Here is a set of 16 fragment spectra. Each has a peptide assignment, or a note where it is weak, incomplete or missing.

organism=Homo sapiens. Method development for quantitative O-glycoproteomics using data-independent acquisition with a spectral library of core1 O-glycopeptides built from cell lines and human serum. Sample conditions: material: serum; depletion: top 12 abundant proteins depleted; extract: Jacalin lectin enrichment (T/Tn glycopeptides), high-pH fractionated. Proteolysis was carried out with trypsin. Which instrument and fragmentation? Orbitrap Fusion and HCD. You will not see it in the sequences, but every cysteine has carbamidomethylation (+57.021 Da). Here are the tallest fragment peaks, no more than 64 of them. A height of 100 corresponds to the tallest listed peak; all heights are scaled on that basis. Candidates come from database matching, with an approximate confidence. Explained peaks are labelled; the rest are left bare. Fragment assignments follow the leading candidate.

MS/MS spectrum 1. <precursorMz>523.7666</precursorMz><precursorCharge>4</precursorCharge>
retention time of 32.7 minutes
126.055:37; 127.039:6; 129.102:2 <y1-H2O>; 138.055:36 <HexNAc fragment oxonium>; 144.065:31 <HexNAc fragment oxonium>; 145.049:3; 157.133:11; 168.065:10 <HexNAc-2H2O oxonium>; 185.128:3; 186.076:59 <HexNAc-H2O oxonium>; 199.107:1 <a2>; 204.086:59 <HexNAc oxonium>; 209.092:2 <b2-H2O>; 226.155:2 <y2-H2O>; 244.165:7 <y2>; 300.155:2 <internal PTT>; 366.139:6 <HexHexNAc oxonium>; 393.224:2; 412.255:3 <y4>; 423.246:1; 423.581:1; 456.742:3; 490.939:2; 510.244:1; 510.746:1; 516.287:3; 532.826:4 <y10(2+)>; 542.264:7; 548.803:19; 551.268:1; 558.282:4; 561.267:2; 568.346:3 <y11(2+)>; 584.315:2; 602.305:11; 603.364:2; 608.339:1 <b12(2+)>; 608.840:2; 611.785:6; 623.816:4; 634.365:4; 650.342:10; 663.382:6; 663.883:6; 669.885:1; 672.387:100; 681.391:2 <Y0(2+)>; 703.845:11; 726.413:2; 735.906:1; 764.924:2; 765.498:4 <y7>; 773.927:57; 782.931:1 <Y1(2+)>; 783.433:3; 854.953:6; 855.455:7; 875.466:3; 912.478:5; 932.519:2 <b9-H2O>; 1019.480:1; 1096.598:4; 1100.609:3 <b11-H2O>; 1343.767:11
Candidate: EPAPTTPKKPAPK, carrying O-linked sugar of composition HexNAc2Hex2 (+730.264 Da) at an undetermined site
Confidence in the match: 90%

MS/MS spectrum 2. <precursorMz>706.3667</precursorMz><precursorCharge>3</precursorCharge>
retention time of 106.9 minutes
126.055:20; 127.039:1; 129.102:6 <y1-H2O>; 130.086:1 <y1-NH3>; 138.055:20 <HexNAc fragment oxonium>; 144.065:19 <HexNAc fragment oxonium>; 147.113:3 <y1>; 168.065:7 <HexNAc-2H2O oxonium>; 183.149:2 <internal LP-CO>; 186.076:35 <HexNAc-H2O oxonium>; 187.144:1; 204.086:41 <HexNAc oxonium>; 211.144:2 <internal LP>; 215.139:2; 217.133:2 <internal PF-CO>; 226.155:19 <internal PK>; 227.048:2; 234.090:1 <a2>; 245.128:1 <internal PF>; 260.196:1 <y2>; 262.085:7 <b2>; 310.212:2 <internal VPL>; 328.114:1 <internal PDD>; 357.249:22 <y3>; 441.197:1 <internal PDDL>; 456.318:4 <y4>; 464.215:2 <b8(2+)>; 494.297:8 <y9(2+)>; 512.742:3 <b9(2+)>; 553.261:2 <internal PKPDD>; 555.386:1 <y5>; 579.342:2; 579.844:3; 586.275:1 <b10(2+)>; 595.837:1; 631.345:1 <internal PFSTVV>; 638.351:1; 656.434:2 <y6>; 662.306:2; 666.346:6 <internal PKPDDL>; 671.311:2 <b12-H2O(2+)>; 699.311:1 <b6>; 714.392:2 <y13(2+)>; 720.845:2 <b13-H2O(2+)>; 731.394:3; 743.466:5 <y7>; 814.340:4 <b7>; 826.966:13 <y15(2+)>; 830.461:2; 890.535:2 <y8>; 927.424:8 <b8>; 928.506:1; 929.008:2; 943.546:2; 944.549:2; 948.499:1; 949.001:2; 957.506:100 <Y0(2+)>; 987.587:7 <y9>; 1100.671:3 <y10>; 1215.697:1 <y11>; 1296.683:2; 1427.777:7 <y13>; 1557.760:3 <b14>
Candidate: TCPKPDDLPFSTVVPLK plus O-linked sugar of composition HexNAc1 (+203.079 Da), site not determined
Confidence in the match: 90%

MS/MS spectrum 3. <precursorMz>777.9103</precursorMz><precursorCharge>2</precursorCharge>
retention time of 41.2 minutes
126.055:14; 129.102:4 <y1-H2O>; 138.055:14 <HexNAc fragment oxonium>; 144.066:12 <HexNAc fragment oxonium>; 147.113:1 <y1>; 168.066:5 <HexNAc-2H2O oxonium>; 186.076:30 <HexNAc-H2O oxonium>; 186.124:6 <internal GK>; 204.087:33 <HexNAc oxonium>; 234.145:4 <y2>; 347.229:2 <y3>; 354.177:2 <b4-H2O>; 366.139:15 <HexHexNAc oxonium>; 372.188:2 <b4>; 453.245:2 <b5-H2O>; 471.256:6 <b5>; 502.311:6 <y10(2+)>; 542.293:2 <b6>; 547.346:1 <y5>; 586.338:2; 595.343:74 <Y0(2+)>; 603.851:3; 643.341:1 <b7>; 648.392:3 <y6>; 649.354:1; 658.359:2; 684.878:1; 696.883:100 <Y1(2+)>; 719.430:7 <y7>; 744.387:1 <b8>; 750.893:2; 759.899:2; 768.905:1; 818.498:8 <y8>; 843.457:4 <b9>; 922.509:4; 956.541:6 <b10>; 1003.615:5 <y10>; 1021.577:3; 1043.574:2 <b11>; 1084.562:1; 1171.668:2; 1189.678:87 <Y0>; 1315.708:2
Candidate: GEGKVATTVISK with O-linked sugar of composition HexNAc1Hex1 (+365.132 Da); the site is not settled
Confidence in the match: 90%

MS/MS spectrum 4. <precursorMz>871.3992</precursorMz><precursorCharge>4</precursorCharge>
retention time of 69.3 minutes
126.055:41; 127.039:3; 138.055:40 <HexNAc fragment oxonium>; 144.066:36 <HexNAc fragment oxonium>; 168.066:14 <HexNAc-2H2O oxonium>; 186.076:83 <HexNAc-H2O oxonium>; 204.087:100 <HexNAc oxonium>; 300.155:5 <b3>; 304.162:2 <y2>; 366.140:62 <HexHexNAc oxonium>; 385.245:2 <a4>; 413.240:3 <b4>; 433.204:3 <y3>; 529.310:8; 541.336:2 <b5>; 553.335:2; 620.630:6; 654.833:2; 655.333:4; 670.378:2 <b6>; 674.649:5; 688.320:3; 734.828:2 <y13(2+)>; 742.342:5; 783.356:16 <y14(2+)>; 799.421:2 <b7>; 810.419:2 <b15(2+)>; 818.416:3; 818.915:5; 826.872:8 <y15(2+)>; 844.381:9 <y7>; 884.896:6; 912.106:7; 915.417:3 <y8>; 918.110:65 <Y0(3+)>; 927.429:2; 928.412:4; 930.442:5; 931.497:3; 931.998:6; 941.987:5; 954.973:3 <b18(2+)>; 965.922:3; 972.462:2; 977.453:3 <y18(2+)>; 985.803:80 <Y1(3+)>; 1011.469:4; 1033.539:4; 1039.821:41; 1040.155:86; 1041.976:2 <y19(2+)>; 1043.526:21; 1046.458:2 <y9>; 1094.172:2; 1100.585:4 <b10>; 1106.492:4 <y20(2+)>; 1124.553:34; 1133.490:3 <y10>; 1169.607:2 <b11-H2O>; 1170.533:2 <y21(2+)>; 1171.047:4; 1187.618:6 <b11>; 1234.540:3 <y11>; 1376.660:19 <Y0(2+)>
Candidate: IGEIKEETTVSPPHTSMAPAQDEER with O-linked sugar of composition HexNAc2Hex2 (+730.264 Da) (unlocalised)
Confidence in the match: 90%

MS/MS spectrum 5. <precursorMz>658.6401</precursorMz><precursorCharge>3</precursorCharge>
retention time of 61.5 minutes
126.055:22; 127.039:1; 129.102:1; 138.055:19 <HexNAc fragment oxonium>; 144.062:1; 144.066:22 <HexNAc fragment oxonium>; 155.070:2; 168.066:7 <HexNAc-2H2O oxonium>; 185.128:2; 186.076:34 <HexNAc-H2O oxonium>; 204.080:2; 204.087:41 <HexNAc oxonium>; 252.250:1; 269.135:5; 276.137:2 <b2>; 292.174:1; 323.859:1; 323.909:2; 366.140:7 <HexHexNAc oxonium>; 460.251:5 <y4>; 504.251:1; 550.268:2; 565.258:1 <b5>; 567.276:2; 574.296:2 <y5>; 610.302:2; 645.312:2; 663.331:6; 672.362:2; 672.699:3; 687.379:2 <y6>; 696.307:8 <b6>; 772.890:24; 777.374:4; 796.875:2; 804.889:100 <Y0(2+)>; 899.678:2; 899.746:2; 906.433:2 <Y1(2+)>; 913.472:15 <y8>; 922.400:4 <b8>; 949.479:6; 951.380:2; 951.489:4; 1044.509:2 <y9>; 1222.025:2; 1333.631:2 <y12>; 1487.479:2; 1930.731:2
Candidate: KM[+15.9949]TSTMPELNPTSR, carrying O-linked sugar of composition HexNAc1Hex1 (+365.132 Da) at an undetermined site
Confidence in the match: 90%

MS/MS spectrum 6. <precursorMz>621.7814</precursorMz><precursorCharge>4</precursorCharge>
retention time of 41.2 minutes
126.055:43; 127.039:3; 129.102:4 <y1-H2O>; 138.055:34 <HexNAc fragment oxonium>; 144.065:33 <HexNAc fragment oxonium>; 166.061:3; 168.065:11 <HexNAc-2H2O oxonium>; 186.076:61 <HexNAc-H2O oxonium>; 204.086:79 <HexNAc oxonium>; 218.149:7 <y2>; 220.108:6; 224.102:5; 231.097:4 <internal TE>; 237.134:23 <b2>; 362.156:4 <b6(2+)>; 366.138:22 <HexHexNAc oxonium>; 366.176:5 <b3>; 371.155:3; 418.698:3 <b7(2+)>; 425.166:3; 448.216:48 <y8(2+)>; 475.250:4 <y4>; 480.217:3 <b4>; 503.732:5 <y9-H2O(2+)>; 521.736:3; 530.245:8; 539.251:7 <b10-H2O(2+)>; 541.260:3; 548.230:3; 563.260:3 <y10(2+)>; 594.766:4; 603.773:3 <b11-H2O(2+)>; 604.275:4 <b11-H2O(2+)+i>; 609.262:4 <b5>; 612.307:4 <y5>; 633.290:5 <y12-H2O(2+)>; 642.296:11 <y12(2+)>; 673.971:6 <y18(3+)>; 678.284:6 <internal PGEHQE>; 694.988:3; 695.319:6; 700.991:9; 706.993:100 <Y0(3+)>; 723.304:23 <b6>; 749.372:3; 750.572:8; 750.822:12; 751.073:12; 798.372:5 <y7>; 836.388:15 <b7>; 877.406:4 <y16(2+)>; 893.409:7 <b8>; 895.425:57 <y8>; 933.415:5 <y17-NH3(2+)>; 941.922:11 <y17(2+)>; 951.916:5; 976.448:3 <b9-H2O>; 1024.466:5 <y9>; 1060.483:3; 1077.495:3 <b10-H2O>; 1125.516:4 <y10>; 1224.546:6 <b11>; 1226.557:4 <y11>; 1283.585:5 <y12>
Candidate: VHENENIGTTEPGEHQEAK + O-linked sugar of composition HexNAc1Hex1 (+365.132 Da) (site open)
Confidence in the match: 90%

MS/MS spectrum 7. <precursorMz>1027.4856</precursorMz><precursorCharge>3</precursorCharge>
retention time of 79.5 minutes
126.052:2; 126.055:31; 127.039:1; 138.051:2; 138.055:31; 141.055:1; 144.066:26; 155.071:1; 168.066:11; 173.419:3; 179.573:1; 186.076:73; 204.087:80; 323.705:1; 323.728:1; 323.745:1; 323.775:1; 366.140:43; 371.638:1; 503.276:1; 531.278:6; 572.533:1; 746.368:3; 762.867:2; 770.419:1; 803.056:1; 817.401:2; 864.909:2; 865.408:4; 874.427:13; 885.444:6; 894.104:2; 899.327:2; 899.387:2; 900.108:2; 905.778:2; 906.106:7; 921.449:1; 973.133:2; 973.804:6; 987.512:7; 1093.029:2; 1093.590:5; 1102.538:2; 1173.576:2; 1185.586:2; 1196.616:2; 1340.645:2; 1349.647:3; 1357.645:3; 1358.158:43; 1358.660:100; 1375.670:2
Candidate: unknown

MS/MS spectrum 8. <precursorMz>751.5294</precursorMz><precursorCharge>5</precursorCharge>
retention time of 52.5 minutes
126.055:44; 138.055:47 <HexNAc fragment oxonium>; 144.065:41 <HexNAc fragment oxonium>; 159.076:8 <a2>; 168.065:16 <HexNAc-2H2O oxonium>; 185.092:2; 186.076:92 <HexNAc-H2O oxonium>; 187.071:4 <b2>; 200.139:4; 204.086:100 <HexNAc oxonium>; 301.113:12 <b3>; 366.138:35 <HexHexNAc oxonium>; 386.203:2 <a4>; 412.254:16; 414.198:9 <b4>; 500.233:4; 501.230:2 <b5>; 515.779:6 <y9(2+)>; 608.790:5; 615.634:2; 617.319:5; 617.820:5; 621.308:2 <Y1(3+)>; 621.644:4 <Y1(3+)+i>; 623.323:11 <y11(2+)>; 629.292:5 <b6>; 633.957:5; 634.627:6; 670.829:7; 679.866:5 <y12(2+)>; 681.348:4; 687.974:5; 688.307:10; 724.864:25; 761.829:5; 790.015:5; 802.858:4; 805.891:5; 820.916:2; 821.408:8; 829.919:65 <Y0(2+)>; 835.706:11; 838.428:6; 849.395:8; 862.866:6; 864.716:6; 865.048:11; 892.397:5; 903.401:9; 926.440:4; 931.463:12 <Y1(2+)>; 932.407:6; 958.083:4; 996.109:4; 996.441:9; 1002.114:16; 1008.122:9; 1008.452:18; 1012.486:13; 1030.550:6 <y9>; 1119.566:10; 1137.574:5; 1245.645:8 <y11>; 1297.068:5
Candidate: DANISQPETTKEGLR plus an N-glycan near 2093 Da; its composition is open, taking the precursor as the M+2 isotope peak
Confidence in the match: 90%

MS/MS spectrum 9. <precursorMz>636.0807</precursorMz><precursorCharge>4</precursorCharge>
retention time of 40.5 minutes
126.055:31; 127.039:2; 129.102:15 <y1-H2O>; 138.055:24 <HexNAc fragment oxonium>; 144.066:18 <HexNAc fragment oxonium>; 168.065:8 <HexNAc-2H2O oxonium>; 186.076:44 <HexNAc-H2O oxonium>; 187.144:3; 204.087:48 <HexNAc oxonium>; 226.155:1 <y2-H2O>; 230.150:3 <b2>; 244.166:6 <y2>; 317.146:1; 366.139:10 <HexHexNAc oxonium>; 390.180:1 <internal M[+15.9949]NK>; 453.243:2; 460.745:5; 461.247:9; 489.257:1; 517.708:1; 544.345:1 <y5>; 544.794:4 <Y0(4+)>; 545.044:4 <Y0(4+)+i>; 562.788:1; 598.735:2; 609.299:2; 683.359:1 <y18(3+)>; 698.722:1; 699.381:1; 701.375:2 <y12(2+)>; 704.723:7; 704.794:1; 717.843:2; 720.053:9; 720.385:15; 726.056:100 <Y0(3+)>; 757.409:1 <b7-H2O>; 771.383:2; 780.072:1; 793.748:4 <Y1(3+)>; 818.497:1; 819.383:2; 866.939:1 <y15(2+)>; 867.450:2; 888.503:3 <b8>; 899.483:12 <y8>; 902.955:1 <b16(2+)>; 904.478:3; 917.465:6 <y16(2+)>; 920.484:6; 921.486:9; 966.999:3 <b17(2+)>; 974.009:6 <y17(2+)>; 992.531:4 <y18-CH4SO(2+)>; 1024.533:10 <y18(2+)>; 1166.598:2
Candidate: KTITTTEIM[+15.9949]NKPEETAKPK with O-linked sugar of composition HexNAc1Hex1 (+365.132 Da); the site is not settled
Confidence in the match: 90%

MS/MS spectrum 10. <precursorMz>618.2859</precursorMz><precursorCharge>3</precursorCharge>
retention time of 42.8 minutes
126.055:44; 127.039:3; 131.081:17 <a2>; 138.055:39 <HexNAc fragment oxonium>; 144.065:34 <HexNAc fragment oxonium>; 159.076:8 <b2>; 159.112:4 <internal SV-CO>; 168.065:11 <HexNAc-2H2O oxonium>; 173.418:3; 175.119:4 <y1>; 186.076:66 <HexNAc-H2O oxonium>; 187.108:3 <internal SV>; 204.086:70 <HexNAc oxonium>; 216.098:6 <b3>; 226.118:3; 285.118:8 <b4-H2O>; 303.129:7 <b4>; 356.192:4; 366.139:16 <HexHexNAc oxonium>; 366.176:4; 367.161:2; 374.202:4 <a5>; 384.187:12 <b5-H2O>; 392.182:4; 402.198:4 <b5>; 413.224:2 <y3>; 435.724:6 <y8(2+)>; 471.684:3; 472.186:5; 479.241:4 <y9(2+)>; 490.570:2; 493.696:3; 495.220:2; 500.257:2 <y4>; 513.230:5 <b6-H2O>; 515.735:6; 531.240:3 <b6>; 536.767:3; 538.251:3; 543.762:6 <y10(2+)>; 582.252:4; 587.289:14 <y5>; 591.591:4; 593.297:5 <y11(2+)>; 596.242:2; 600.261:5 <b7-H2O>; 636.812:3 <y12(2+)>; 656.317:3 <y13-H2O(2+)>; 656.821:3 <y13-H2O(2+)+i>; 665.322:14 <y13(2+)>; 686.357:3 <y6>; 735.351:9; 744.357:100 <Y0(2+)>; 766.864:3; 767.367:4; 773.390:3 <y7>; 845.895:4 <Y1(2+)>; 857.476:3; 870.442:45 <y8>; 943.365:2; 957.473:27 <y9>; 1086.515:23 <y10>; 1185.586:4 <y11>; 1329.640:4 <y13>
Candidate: SAGSVESPSVSSTHR and O-linked sugar of composition HexNAc1Hex1 (+365.132 Da), position not fixed by the fragments
Confidence in the match: 90%

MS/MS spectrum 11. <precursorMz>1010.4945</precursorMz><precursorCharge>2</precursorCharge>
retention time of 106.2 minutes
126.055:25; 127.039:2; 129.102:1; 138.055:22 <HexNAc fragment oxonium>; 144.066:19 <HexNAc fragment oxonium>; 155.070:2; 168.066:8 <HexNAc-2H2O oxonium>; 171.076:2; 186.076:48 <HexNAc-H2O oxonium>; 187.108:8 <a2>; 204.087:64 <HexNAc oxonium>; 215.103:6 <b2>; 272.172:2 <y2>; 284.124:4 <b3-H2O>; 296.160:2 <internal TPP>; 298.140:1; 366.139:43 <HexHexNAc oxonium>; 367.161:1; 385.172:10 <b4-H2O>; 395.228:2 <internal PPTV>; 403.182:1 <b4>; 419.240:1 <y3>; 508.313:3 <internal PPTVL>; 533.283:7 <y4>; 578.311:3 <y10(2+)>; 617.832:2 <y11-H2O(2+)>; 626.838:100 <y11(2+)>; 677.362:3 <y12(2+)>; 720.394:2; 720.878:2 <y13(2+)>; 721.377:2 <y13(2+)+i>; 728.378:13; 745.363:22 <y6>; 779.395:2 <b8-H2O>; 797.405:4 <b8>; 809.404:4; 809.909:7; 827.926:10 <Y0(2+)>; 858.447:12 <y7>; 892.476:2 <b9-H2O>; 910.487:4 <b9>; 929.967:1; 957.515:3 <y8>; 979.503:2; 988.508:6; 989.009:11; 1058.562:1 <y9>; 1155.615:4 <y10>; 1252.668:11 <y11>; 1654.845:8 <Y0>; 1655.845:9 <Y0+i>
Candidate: DVSTPPTVLPDNFPR with O-linked sugar of composition HexNAc1Hex1 (+365.132 Da) (unlocalised)
Confidence in the match: 90%

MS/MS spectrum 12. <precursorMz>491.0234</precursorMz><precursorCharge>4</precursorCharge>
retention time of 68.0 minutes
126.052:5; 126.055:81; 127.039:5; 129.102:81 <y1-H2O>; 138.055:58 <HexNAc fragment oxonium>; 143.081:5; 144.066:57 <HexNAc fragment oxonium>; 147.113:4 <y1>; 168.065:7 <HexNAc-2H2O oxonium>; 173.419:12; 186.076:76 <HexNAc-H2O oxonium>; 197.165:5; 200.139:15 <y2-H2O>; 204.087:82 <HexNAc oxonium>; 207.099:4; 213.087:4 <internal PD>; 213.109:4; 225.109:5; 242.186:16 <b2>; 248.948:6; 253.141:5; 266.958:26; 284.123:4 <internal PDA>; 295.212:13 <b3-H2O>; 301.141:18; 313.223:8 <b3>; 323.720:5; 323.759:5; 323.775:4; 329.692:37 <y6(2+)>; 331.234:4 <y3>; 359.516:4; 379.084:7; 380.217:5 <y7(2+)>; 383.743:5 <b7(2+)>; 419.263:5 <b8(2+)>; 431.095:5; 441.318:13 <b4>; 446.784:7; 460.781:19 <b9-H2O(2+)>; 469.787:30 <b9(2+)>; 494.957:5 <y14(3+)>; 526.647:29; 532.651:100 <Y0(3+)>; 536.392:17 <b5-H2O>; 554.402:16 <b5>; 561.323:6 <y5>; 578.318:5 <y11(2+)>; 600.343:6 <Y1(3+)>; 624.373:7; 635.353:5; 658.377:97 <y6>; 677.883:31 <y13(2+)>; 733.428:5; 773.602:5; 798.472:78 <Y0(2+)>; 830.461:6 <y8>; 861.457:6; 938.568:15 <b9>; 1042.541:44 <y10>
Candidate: LKAKLPDATPTELAK with O-linked sugar of composition HexNAc1Hex1 (+365.132 Da) (unlocalised)
Confidence in the match: 90%

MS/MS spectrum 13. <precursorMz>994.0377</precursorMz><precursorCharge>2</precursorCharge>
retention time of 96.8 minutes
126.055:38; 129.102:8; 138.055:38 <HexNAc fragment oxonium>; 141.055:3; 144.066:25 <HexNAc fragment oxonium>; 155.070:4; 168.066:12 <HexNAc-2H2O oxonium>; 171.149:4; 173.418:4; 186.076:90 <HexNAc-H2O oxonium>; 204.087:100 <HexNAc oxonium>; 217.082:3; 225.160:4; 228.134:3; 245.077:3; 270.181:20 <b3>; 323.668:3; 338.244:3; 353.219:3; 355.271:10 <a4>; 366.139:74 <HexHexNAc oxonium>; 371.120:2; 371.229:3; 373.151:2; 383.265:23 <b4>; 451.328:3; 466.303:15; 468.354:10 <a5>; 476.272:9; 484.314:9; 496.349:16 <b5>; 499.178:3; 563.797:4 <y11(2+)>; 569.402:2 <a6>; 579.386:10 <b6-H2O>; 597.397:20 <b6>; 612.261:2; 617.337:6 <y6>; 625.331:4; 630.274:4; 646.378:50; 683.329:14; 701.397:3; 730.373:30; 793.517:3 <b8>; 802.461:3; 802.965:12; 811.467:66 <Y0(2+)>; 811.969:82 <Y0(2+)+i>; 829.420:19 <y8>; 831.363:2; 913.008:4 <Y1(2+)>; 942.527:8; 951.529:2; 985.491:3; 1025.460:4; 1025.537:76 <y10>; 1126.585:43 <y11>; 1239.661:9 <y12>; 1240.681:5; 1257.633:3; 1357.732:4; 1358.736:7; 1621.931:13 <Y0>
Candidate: LGVLITPVPDAQAATR with O-linked sugar of composition HexNAc1Hex1 (+365.132 Da) (unlocalised)
Confidence in the match: 90%

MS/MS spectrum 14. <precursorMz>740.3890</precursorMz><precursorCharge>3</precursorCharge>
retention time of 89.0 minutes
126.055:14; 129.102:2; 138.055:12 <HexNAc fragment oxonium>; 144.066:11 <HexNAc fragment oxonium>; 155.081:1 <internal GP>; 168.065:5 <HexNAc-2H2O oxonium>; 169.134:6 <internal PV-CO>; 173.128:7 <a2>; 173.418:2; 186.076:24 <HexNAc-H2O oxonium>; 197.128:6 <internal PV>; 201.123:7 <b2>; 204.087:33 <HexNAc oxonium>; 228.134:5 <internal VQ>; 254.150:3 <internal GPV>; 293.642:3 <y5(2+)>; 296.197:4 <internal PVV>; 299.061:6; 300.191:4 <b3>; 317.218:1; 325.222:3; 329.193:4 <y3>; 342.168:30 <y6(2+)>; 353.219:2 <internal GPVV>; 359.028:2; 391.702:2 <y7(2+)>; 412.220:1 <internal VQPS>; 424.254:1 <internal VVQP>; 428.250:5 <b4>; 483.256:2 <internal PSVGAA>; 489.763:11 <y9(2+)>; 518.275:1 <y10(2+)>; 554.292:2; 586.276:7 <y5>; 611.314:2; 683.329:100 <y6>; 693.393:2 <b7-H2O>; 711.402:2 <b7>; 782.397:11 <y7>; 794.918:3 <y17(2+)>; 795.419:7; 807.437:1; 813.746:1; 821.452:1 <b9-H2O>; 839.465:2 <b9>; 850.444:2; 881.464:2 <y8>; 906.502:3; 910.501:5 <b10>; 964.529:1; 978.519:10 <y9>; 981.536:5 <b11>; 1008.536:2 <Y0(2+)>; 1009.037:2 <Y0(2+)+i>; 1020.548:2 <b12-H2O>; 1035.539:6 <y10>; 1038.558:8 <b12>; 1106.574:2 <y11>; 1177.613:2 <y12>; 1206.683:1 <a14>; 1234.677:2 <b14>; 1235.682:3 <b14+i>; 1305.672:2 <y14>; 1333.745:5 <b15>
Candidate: TVVQPSVGAAAGPVVPPCPGR with O-linked sugar of composition HexNAc1 (+203.079 Da) (unlocalised)
Confidence in the match: 90%

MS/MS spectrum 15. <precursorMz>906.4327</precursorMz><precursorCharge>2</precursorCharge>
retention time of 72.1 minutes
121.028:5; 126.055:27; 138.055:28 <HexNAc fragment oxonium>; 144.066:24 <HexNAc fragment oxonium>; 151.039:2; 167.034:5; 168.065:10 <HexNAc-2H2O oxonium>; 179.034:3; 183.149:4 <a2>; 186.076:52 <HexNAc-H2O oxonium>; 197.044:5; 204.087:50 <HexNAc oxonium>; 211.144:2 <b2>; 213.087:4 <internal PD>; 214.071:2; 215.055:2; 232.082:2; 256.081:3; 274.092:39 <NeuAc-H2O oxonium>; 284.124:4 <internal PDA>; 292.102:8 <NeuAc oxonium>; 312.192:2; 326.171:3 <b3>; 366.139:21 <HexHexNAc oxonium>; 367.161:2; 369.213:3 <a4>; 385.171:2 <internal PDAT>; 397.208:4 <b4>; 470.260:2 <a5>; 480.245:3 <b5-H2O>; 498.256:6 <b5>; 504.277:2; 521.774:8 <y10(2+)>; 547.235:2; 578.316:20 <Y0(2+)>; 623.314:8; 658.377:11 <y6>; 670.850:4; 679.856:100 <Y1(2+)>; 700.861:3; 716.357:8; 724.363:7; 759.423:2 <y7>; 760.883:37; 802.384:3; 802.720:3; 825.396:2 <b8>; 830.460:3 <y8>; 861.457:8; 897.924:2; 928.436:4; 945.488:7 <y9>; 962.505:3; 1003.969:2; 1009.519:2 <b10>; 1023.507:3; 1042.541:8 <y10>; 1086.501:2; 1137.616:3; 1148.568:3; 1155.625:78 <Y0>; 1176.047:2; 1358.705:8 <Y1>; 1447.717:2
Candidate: LPDATPTELAK, carrying O-linked sugar of composition HexNAc1Hex1NeuAc1 (+656.228 Da) at an undetermined site
Confidence in the match: 90%

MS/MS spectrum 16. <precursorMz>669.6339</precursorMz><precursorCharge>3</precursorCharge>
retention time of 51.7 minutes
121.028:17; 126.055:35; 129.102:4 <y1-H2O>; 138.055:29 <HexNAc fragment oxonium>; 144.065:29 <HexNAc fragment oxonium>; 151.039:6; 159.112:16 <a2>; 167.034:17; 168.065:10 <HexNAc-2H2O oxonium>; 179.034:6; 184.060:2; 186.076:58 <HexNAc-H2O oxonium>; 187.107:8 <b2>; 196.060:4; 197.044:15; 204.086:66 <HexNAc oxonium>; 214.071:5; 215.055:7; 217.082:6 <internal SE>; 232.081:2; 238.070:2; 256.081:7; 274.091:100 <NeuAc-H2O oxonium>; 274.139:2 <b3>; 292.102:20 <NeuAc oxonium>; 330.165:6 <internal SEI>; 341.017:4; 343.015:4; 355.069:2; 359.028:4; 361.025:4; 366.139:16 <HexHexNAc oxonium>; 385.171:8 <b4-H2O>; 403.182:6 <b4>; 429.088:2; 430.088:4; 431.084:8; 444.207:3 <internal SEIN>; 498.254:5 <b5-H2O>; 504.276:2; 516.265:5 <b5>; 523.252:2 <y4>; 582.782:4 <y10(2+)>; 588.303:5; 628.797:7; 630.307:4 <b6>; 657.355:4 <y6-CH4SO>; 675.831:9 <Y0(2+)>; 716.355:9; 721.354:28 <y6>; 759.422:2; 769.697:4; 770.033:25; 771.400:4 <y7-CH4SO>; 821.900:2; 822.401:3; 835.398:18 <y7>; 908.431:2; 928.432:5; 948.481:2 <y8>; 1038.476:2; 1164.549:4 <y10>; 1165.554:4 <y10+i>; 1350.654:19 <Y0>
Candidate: SVSEINPTTQM[+15.9949]K, carrying O-linked sugar of composition HexNAc1Hex1NeuAc1 (+656.228 Da) at an undetermined site
Confidence in the match: 90%